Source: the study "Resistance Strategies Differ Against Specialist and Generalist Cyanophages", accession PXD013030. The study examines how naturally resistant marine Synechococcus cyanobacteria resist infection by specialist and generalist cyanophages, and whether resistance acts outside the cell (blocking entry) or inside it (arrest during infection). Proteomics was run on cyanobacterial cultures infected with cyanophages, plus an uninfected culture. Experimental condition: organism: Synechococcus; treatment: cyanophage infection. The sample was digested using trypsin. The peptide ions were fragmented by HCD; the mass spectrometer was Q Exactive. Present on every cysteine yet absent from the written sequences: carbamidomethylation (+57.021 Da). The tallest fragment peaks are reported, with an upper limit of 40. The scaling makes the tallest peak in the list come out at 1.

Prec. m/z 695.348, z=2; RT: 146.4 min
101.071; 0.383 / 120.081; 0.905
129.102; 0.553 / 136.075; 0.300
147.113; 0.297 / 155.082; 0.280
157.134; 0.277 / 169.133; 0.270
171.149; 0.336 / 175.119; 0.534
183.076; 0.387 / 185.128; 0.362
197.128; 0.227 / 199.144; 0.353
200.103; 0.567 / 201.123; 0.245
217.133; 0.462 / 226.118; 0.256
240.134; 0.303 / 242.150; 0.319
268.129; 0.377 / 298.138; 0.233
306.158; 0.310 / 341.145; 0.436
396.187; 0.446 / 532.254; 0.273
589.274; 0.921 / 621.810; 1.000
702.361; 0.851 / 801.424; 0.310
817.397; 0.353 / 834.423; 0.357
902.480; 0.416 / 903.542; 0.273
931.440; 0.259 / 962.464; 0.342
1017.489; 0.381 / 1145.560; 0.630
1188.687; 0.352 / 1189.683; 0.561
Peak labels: 175.119 -> y1 +R, 306.158 -> y2 +M, 532.254 -> y4 +PE, 589.274 -> y5 +G, 702.361 -> y6 +L, 902.480 -> y8 +TV, 1145.560 -> y11 +GAD, 621.810 -> y12(2+) +P, 217.133 -> a2, 155.082 -> int(PG), 201.123 -> int(TV), 226.118 -> int(PGA), 341.145 -> int(PGAD), 120.081 -> Imm-F
Ranking:
1. FPGADTVLGPEMR (99%)
PTMs: none | Chemical formula: C61H96N16O19S | Theoretical neutral mass: 1388.6758 Da | Explained intensity: 45% | Backbone bonds with an ion: 8 of 12 | Residues the ladder does not order: G3-D5, T6-V7, P10-E11